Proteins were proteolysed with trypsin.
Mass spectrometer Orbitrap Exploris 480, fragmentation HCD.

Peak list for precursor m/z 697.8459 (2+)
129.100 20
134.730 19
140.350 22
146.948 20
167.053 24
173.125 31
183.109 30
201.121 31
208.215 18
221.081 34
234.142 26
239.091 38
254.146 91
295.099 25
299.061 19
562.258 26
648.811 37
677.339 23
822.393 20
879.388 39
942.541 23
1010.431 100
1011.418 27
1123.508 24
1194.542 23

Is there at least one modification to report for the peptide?
Modifications to report: none.

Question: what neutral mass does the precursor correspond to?
M = (m/z − 1.00728) × 2 = 1393.677 Da.

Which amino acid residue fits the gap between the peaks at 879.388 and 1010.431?
The spacing comes out at 131.043. That corresponds to methionine (M), residue mass 131.040.

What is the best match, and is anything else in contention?
VTAIMSDKGEESK (prob. 99%)

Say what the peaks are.
y(2): 234.142
y(6): 677.339
y(8): 879.388
y(9): 1010.431
y(10): 1123.508
y(10)^2+: 562.258
y(11): 1194.542
b(2): 201.121
y(1)-18: 129.100
b(2)-18: 183.109
b(3)-18: 254.146
a(2): 173.125

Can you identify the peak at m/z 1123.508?
The peak at m/z 1123.508 belongs to y(10), i.e. the last 10 residues (IMSDKGEESK), charge 1+.

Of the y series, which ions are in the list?
y2, y6, y8, y9, y10 and y11.